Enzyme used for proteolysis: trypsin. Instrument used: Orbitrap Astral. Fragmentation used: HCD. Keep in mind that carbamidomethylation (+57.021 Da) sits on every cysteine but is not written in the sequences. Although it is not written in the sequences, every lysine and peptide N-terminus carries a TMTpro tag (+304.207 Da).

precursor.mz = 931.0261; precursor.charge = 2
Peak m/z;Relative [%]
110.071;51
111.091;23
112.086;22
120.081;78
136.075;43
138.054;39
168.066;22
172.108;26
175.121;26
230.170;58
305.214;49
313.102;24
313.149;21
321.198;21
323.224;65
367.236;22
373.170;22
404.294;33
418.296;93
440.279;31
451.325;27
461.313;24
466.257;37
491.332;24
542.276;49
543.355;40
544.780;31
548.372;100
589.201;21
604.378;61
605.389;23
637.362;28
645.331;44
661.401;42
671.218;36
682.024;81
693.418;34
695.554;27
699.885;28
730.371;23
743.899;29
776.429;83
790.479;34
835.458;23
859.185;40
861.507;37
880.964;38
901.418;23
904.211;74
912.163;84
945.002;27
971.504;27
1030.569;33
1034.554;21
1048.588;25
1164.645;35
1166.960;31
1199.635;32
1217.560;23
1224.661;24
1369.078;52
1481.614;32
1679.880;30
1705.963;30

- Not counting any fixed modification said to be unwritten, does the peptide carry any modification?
  No modifications to list.

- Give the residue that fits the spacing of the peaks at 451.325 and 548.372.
  Here the gap is 97.047, a match for proline (P) with its residue mass of 97.053.

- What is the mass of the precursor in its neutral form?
  With 1.00728 as the proton mass, (m/z − 1.00728) × 2 = 1860.038 Da.

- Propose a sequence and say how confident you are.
  LWGDIYFNPK
Chance of being right: 0.99

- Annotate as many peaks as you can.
  451.325 is y_1+ | 548.372 is y_2+ | 418.296 is b_1+ | 604.378 is b_2+ | 661.401 is b_3+ | 776.429 is b_4+ | 1199.635 is b_7+ | 1034.554 is b_6-H2O+ | 120.081 is imm(F) | 136.075 is imm(Y) | 305.214 is tag ion

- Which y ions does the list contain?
  y1 and y2.